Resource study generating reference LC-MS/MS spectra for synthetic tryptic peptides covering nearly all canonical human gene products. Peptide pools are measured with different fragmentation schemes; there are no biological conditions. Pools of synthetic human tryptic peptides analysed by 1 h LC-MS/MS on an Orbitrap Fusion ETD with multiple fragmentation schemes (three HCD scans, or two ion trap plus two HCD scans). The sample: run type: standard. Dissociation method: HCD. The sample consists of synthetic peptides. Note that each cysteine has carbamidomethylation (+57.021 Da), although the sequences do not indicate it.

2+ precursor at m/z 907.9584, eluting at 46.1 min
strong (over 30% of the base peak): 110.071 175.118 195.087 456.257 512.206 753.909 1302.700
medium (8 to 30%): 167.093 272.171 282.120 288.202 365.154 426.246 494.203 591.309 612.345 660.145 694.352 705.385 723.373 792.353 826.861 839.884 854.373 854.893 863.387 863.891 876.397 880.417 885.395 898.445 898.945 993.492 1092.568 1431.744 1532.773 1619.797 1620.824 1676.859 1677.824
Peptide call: HGSTEPLVLAWSSQFR
How sure: 0.90
Also possible: none in contention
Formula: C82H123N23O24
Calculated monoisotopic mass: 1813.9111 Da
Bond coverage: 4 of 15
Fragment assignments:
175.12 → y1
1620.82 → y14
195.09 → b2
282.12 → b3
512.21 → b5
365.15 → b4-H2O
494.20 → b5-H2O
167.09 → a2
898.95 → parent-H2O 2+
110.07 → imm. H